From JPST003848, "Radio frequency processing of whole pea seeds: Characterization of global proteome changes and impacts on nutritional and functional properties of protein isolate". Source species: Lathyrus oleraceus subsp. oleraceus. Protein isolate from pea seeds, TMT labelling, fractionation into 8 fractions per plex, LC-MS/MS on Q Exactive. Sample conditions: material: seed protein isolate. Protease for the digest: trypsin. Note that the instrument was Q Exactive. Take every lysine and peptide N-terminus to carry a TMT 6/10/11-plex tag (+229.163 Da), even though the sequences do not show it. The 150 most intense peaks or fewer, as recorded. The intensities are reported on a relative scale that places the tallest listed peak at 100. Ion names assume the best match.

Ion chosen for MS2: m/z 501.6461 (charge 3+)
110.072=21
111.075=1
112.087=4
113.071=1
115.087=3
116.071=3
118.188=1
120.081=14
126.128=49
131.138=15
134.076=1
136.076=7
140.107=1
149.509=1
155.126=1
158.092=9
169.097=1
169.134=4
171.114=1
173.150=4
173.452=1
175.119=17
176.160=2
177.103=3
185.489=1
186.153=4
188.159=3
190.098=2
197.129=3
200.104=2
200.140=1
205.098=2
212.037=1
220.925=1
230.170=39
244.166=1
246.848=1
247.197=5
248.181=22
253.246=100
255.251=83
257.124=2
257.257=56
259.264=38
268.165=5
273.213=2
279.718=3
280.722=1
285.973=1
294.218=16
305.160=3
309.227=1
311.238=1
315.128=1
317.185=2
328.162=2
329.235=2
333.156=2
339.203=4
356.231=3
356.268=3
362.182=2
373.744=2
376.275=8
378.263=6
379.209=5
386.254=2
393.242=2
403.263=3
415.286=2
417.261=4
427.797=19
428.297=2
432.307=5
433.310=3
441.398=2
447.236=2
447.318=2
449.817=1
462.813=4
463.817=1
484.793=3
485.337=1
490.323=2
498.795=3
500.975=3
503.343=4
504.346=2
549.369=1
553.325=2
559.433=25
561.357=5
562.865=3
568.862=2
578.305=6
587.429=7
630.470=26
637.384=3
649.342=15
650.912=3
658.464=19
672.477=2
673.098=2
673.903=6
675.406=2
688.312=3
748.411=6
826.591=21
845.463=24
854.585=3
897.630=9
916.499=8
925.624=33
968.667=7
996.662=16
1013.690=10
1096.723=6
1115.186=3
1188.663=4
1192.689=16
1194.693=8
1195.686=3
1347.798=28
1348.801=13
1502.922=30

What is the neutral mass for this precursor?
The m/z less the proton mass (1.00728), all multiplied by 3, is 1501.916 Da.

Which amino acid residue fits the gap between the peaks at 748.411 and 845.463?
A residue mass of 97.053, that of proline (P), matches the observed gap of 97.052.

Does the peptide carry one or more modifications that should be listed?
No, none.

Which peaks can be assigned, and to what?
175.119 -> y1, 379.209 -> y3, 578.305 -> y5, 649.342 -> y6, 748.411 -> y7, 845.463 -> y8, 916.499 -> y9, 587.429 -> b1, 294.218 -> b1++, 658.464 -> b2, 378.263 -> b3++, 854.585 -> b4, 427.797 -> b4++, 925.624 -> b5, 996.662 -> b6, 562.865 -> b7++, 158.092 -> y1-NH3, 305.160 -> y2-NH3, 362.182 -> y3-NH3, 490.323 -> b6-NH3++, 559.433 -> a1, 630.470 -> a2, 826.591 -> a4, 897.630 -> a5, 968.667 -> a6, 1502.922 -> precursor, 257.124 -> internal AQG, 268.165 -> internal APV, 328.162 -> internal AAQG, 333.156 -> internal QGF, 339.203 -> internal APVA, 112.087 -> imm(R-NH3), 120.081 -> imm(F), 230.170 -> intact tag, 126.128 -> tag reporter, 131.138 -> tag reporter, 428.297 -> b4++ M+1

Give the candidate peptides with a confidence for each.
KAPVAAQGFR (99%)

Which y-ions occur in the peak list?
y1, y3, y5, y6, y7, y8 and y9.

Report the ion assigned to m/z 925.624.
The peak at m/z 925.624 is b5: the first 5 residues (KAPVA), charge 1+.

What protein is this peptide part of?
PCI domain-containing protein (KIW84_060041, A0A9D4W097, Pisum sativum), residues 271 to 280.